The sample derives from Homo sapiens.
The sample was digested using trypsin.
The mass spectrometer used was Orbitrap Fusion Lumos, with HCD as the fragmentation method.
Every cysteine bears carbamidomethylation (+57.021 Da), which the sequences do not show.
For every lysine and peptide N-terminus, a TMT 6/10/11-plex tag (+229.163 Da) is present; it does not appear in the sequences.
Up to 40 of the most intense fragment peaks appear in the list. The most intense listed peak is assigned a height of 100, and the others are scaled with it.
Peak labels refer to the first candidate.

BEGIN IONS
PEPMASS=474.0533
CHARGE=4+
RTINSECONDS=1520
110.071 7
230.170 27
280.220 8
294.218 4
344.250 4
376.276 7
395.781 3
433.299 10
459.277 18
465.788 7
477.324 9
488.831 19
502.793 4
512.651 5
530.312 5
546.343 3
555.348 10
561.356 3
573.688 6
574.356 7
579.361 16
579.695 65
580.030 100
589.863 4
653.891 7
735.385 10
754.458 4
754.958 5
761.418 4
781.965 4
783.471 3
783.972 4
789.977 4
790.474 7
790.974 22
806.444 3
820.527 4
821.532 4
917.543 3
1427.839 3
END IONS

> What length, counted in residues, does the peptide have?
Number of residues: 9.

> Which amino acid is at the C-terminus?
The residue is lysine (K).

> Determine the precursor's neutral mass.
1892.184 Da; that is (m/z − 1.00728) times 4.

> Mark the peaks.
376.276 [y1+ +K]; 433.299 [y2+ +G]; 395.781 [y3++ +K]; 488.831 [y5++ +SV]; 546.343 [y6++ +D]; 589.863 [y7++ +S]; 653.891 [y8++ +Q]; 294.218 [b1++ +K]; 917.543 [b4+ +QSD]; 459.277 [b4++]; 502.793 [b5++ +S]; 230.170 [intact tag]

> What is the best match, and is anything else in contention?
* KQSDSVKGK (confident, 99%)

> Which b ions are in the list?
b1, b4 and b5.

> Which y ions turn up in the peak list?
y1, y2, y3, y5, y6, y7 and y8.